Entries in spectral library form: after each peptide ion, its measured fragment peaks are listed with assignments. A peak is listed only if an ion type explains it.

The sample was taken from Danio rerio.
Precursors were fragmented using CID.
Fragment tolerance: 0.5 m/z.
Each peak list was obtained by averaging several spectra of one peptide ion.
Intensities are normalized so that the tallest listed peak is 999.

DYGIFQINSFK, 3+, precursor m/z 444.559
> [883.4:65] y7+
> [736.4:72] y6+
> [724.2:398] b6+
> [706.4:58] b6-H2O+
> [609.4:467] y5+ isotope
> [608.4:999] y5+
> [597.2:77] b5+ isotope
> [596.2:293] b5+
> [591.2:49] y5-NH3+
> [527.2:431] y9++
> [518.4:73] y9-H2O++
> [496.2:353] y4+ isotope
> [495.2:928] y4+
> [450.2:84] b4+ isotope
> [449.2:384] b4+
> [438.8:360] prec-H2O+++
> [431.2:82] b4-H2O+
> [419.2:112] b7++
> [381.2:111] y3+
> [368.8:167] y6++
> [362.6:462] b6++
> [336.0:171] b3+
> [304.6:119] y5++
> [279.0:336] b2+
> [251.0:279] a2+
Confidence in the match: firm

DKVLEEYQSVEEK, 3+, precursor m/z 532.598
> [882.2:46] y7+
> [877.2:60] b7+
> [720.2:53] y6+ isotope
> [719.2:117] y6+
> [715.2:55] b6+ isotope
> [714.2:98] b6+
> [592.0:169] y5+ isotope
> [591.0:506] y5+
> [585.2:64] b5+
> [570.6:121] y9++
> [561.6:80] y9-H2O++
> [526.4:999] prec-H2O+++
> [503.0:334] b8++
> [457.0:45] b4+ isotope
> [456.0:171] b4+
> [441.4:93] y7++
> [439.0:81] b7++ or b4-NH3+
> [405.0:101] y3+
Confidence in the match: firm

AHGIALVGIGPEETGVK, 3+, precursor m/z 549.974
> [889.6:144] b10+
> [832.6:181] b9+
> [817.4:251] y8+ isotope
> [816.4:586] y8+
> [760.4:422] y7+ isotope
> [759.4:999] y7+
> [751.4:327] b16++
> [719.4:220] b8+
> [662.4:147] b7+ or y6+
> [622.8:70] b13++
> [493.8:242] y10++ or b11++
> [445.2:574] b10++
> [416.8:387] b9++
> [408.6:322] y8++
> [380.2:612] y7++
> [379.2:116] b4+
Confidence in the match: firm

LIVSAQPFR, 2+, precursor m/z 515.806
> [805.4:543] y7+ isotope
> [804.6:999] y7+
> [706.4:200] y6+ isotope
> [705.4:637] y6+
> [619.4:95] y5+ isotope
> [618.4:251] y5+
> [612.4:280] b6+
> [600.4:77] y5-H2O+
> [547.4:396] y4+
> [506.8:138] prec-H2O++
> [484.4:207] b5+
> [466.4:100] b5-H2O+
> [419.4:429] y3+
> [402.8:216] y7++
> [326.2:135] b3+
Confidence in the match: firm

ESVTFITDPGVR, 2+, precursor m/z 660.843
> [1146.6:84] b11+
> [1006.6:109] y9+ isotope
> [1005.6:209] y9+
> [905.6:73] y8+ isotope
> [904.6:200] y8+
> [894.6:104] b8+ isotope
> [893.4:277] b8+
> [875.4:86] b8-H2O+
> [778.4:80] b7+
> [760.4:166] b7-H2O+
> [758.4:306] y7+ isotope
> [757.6:694] y7+
> [677.4:75] b6+
> [651.8:215] prec-H2O++
> [649.4:85] a6+
> [645.4:264] y6+ isotope
> [644.4:870] y6+
> [564.4:90] b5+
> [546.4:281] b5-H2O+
> [544.4:109] y5+ isotope
> [543.4:423] y5+
> [429.4:228] y4+ isotope
> [428.4:999] y4+
> [417.2:76] b4+
> [399.2:121] b4-H2O+
Confidence in the match: firm